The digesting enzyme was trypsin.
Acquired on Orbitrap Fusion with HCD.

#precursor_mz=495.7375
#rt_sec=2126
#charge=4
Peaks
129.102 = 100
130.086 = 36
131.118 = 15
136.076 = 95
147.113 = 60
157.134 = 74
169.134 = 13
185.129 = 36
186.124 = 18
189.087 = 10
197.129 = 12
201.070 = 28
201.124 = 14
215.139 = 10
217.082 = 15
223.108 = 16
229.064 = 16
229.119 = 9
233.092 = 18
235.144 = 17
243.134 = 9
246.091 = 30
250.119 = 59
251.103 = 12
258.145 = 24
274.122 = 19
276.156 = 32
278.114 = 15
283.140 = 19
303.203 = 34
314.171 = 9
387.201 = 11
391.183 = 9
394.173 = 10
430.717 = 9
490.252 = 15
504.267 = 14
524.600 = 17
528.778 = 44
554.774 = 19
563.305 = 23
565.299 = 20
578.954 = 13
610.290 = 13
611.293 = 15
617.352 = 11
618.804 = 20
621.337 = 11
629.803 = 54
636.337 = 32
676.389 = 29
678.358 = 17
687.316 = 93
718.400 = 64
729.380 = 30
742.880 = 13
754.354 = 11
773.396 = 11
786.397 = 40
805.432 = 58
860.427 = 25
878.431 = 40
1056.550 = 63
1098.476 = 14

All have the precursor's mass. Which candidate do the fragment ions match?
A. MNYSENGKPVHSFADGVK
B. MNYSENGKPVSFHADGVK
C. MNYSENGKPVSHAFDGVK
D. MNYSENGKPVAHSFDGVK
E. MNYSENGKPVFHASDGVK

C fits best. Matches among the b and y ions: 14 for A, 15 for B, 17 for C, 14 for D and 13 for E.

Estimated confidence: 0.99
Peak assignments: {"y1-H2O": 129.102, "imm Y": 136.076, "y10": 1056.550, "y1": 147.113, "y10++": 528.778, "y15++": 786.397, "y1-NH3": 130.086, "y3": 303.203, "y6": 636.337, "b2": 246.091, "y8": 860.427, "y5": 565.299, "y15+++": 524.600, "y13++": 678.358, "b2-NH3": 229.064, "y16+++": 578.954, "y14++": 742.880, "y12++": 621.337, "y7++": 387.201, "y7": 773.396, "y8++": 430.717}